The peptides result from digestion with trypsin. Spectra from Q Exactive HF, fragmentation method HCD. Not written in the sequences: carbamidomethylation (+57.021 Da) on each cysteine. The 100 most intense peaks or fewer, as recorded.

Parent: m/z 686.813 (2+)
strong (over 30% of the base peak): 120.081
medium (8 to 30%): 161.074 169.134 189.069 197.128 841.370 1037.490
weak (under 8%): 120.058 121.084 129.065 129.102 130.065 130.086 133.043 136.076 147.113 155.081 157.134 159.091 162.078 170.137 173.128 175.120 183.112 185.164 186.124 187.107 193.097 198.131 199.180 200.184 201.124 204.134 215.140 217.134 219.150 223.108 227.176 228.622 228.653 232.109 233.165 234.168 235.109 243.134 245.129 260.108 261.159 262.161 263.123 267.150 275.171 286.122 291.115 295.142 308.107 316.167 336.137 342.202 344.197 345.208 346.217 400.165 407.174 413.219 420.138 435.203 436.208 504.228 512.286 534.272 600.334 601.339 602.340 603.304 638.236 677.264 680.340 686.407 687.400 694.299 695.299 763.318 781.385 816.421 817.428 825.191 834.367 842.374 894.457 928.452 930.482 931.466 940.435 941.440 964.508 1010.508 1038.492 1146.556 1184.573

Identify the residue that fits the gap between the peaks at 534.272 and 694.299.
Spacing 160.027 -> cysteine (C) with carbamidomethylation, residue mass 160.031.

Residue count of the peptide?
Its length is 12 residues.

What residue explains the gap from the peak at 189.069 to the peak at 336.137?
Peak-to-peak difference 147.068; matches phenylalanine (F), residue mass 147.068.

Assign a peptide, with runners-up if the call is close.
GMFPVFCVCAGK (prob. 0.99)

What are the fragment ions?
| m/z | ion |
|---|---|
| 120.081 | immonium F |
| 121.084 | immonium F 13C |
| 129.065 | internal-AG |
| 129.102 | y1-H2O |
| 130.086 | y1-NH3 |
| 133.043 | immonium C(cam) |
| 147.113 | y1 |
| 161.074 | a2 |
| 162.078 | a2 13C |
| 169.134 | internal-PV-CO |
| 170.137 | internal-PV-CO 13C |
| 186.124 | y2-H2O |
| 187.107 | y2-NH3 |
| 189.069 | b2 |
| 197.128 | internal-PV |
| 198.131 | internal-PV 13C |
| 204.134 | y2 |
| 217.134 | internal-FP-CO |
| 232.109 | internal-CV-CO |
| 245.129 | internal-FP |
| 260.108 | internal-CV |
| 275.171 | y3 |
| 308.107 | internal-FC |
| 336.137 | b3 |
| 344.197 | internal-FPV |
| 407.174 | internal-VFC |
| 420.138 | internal-CVC |
| 435.203 | y4 |
| 436.208 | y4 13C |
| 504.228 | internal-PVFC |
| 534.272 | y5 |
| 694.299 | y6 |
| 695.299 | y6 13C |
| 841.370 | y7 |
| 842.374 | y7 13C |
| 940.435 | y8 |
| 941.440 | y8 13C |
| 1037.490 | y9 |
| 1038.492 | y9 13C |

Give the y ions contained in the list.
y1, y2, y3, y4, y5, y6, y7, y8 and y9.

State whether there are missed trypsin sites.
No site was missed.